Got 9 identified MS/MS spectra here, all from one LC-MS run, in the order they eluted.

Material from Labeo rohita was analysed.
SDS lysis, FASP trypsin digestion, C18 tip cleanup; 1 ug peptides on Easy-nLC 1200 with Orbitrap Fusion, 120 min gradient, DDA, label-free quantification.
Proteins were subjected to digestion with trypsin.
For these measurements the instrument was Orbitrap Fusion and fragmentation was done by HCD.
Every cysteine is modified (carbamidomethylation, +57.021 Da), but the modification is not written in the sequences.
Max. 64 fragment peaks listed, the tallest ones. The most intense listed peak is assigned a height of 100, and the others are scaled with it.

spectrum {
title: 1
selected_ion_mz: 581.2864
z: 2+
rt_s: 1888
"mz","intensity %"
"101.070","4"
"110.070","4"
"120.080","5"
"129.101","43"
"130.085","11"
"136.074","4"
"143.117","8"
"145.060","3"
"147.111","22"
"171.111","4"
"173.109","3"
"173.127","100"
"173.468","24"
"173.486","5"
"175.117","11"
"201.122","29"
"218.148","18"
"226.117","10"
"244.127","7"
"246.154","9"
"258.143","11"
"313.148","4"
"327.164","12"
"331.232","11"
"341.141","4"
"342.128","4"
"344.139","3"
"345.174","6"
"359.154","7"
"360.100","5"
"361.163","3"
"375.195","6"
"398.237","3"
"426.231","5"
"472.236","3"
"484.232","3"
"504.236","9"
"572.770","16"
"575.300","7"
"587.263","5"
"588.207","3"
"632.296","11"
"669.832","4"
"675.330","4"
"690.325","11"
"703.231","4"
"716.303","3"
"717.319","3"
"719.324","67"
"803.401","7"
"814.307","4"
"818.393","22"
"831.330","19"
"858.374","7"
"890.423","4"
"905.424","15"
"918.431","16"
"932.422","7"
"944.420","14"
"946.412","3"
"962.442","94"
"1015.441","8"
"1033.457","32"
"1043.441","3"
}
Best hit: KDDIDEDIAK (0.99)
Modified residues: none
Theoretical neutral mass: 1160.5561 Da
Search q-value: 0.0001
Peak labels: 147.111 = y1, 218.148 = y2, 331.232 = y3, 575.300 = y5, 690.325 = y6, 803.401 = y7, 918.431 = y8, 1033.457 = y9, 244.127 = b2, 359.154 = b3, 472.236 = b4, 587.263 = b5, 716.303 = b6, 831.330 = b7, 944.420 = b8, 1015.441 = b9, 129.101 = y1-H2O, 130.085 = y1-NH3, 201.122 = y2-NH3, 226.117 = b2-H2O, 341.141 = b3-H2O, 342.128 = b3-NH3, 814.307 = b7-NH3, 572.770 = precursor-NH3++, 360.100 = int. DED
Looks chimeric with: SLGSVSQEEAR, charge 2, m/z 581.79; its peaks: 175.117 = y1, 246.154 = y2, 258.143 = b3, 345.174 = b4, 375.195 = y3, 504.236 = y4, 632.296 = y5, 719.324 = y6, 818.393 = y7, 905.424 = y8, 962.442 = y9

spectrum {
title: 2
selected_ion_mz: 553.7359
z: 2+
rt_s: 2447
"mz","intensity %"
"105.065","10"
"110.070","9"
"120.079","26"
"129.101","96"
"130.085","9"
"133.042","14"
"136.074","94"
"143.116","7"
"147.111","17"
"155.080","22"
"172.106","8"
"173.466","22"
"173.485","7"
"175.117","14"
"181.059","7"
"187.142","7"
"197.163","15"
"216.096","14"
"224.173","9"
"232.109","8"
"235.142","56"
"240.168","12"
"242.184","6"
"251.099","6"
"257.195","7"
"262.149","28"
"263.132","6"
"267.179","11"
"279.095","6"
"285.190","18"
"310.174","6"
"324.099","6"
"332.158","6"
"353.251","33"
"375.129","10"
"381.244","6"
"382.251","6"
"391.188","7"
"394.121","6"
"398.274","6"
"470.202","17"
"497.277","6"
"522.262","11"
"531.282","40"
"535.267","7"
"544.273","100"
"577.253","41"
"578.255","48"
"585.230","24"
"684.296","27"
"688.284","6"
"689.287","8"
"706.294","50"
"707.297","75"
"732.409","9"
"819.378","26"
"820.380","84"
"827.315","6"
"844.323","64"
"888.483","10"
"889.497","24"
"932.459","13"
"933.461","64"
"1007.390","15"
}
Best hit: VYCVDCYK (0.99)
Modified residues: only the fixed ones
Theoretical neutral mass: 1105.4573 Da
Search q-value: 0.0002
Peak labels: 147.111 = y1, 310.174 = y2, 470.202 = y3, 585.230 = y4, 684.296 = y5, 844.323 = y6, 1007.390 = y7, 263.132 = b2, 129.101 = y1-H2O, 130.085 = y1-NH3, 235.142 = a2, 375.129 = int. CVD, 133.042 = immonium C(cam), 136.074 = immonium Y

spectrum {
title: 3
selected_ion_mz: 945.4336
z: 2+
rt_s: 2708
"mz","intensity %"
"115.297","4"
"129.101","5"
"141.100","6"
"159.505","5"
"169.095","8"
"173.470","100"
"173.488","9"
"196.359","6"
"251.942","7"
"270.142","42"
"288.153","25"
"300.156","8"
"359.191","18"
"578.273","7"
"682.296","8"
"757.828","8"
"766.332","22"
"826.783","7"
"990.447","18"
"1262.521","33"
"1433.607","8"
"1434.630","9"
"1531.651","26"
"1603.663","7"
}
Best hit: SSIAPATPDDEEVETSNK (0.90)
Modified residues: none
Theoretical neutral mass: 1888.8538 Da
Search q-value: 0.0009
Peak labels: 578.273 = y5, 1262.521 = y11, 682.296 = y12++, 1434.630 = y13, 1531.651 = y14, 766.332 = y14++, 288.153 = b3, 359.191 = b4, 129.101 = y1-H2O, 757.828 = y14-NH3++, 270.142 = b3-H2O, 141.100 = int. AP-CO, 169.095 = int. AP

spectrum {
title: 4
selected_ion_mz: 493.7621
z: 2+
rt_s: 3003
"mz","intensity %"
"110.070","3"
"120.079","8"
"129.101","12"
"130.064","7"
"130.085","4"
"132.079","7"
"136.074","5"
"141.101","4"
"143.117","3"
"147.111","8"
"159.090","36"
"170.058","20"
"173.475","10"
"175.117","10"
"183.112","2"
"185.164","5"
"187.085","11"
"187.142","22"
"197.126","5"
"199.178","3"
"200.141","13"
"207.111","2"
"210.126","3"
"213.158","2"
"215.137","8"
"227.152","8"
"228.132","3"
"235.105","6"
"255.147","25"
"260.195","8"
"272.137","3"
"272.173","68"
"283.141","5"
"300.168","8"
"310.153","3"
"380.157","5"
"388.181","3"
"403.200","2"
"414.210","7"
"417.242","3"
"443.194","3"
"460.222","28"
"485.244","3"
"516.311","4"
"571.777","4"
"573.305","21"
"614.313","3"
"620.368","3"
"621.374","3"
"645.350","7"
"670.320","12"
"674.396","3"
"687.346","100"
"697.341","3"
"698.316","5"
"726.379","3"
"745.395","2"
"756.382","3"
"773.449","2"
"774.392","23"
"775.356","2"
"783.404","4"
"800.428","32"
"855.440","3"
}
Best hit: WINLGNNR (0.99)
Modified residues: none
Theoretical neutral mass: 985.5094 Da
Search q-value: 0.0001
Peak labels: 175.117 = y1, 403.200 = y3, 460.222 = y4, 573.305 = y5, 687.346 = y6, 800.428 = y7, 300.168 = b2, 414.210 = b3, 443.194 = y4-NH3, 670.320 = y6-NH3, 783.404 = y7-NH3, 272.173 = a2, 485.244 = precursor-NH3++, 228.132 = int. IN, 159.090 = immonium W

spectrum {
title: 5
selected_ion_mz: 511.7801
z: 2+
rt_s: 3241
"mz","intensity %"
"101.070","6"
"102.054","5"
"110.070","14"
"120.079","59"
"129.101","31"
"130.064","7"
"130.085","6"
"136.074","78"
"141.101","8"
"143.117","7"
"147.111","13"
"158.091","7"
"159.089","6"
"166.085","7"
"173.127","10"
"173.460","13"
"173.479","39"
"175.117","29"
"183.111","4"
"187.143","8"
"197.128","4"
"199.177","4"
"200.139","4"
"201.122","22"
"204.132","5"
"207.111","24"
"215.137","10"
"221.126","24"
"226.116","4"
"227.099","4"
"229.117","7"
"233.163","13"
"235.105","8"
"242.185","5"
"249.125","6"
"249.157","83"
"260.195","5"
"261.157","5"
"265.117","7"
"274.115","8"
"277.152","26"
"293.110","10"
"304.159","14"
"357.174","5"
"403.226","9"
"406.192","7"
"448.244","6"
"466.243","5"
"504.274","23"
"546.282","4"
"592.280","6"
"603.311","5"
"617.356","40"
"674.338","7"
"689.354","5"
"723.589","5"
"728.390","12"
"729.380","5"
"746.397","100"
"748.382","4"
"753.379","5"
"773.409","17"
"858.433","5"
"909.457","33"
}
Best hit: LYELTVER (0.99)
Modified residues: none
Theoretical neutral mass: 1021.5444 Da
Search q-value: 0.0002
Peak labels: 175.117 = y1, 304.159 = y2, 403.226 = y3, 504.274 = y4, 617.356 = y5, 746.397 = y6, 909.457 = y7, 277.152 = b2, 406.192 = b3, 158.091 = y1-NH3, 728.390 = y6-H2O, 249.157 = a2, 173.127 = int. TV-CO, 183.111 = int. TV-H2O, 187.143 = int. LT-CO, 197.128 = int. LT-H2O, 201.122 = int. TV, 215.137 = int. LT, 229.117 = int. VE, 265.117 = int. YE-CO, 293.110 = int. YE, 102.054 = immonium E, 136.074 = immonium Y

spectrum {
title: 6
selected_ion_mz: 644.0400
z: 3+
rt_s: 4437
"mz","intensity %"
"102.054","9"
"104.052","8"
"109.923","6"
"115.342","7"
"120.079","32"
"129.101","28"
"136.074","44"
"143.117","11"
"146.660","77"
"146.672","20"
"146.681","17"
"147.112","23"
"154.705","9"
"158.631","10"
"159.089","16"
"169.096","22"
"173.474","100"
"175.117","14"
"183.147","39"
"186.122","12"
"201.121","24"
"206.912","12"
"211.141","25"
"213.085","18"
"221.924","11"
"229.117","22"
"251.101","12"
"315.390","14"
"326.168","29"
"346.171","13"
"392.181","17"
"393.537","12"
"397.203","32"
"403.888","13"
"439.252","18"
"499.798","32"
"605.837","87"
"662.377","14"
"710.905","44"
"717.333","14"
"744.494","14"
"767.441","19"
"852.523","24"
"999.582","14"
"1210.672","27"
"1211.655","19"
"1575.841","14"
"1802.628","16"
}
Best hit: APLDIPIPDPVKEELKR (0.90)
Modified residues: none
Theoretical neutral mass: 1929.0935 Da
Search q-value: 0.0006
Peak labels: 175.117 = y1, 499.798 = y8++, 1210.672 = y10, 605.837 = y10++, 662.377 = y11++, 710.905 = y12++, 767.441 = y13++, 169.096 = b2, 397.203 = b4, 326.168 = int. PLD, 439.252 = int. PLDI, 102.054 = immonium E

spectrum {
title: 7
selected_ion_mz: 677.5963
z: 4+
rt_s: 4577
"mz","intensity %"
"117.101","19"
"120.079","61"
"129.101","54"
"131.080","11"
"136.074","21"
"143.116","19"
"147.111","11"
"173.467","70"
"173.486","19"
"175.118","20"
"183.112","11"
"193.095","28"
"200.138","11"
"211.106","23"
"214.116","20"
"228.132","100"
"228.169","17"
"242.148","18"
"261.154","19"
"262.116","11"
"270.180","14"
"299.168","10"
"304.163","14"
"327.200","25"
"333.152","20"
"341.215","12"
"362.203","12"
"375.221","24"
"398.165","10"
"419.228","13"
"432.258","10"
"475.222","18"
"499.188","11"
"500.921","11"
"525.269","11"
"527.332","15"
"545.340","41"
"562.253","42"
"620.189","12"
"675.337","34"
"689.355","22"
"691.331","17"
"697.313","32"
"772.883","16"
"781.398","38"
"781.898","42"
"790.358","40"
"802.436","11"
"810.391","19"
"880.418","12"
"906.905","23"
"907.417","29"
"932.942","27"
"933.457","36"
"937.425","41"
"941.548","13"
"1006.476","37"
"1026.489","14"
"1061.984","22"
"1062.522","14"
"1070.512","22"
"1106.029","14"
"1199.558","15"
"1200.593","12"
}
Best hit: VQVGLAQFSTDPHKEFLIGDYTNK (0.99)
Modified residues: none
Theoretical neutral mass: 2706.3653 Da
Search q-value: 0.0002
Peak labels: 147.111 = y1, 261.154 = y2, 131.080 = y2++, 362.203 = y3, 697.313 = y6, 810.391 = y7, 781.398 = y13++, 932.942 = y16++, 1006.476 = y17++, 1070.512 = y18++, 1106.029 = y19++, 228.132 = b2, 327.200 = b3, 129.101 = y1-H2O, 772.883 = y13-NH3++, 211.106 = b2-NH3, 200.138 = a2, 242.148 = int. GLA, 270.180 = int. VGL, 341.215 = int. VGLA, 120.079 = immonium F, 136.074 = immonium Y, 781.898 = y13++ M+1

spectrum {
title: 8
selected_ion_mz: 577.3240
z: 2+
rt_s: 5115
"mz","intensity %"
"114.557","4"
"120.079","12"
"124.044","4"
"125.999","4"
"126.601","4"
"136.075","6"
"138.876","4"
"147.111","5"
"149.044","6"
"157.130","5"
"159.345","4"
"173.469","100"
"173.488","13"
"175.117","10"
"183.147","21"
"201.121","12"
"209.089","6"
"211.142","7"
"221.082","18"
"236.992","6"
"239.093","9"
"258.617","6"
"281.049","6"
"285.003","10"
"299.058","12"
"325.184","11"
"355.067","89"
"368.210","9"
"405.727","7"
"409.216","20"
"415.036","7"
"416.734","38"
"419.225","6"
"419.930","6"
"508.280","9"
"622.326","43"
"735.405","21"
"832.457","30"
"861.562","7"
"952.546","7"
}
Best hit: (-17.03)-QPLPLNVAYR (0.99)
Modified residues: cyclisation to pyroglutamate on the N-terminus
Theoretical neutral mass: 1152.6291 Da
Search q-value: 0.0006
Peak labels: 175.117 = y1, 409.216 = y3, 508.280 = y4, 622.326 = y5, 735.405 = y6, 368.210 = y6++, 832.457 = y7, 416.734 = y7++, 209.089 = b2, 419.225 = b4, 325.184 = int. PLN, 136.075 = immonium Y

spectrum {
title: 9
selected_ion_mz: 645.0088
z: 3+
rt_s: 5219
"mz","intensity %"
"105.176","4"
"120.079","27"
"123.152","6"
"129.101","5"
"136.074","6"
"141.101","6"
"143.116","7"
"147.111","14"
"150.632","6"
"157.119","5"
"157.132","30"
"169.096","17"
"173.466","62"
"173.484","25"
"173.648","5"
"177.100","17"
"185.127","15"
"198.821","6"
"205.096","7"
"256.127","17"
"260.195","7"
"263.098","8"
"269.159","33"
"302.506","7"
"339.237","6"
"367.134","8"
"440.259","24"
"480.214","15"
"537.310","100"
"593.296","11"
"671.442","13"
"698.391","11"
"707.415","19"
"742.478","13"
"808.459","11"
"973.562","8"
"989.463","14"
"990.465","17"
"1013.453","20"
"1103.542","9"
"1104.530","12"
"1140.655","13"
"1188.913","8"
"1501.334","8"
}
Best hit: GFTTMPASPATEAALNIIK (0.90)
Modified residues: none
Theoretical neutral mass: 1932.0026 Da
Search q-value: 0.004
Peak labels: 147.111 = y1, 260.195 = y2, 671.442 = y6, 742.478 = y7, 1140.655 = y11, 698.391 = y14++, 205.096 = b2, 129.101 = y1-H2O, 177.100 = a2, 120.079 = immonium F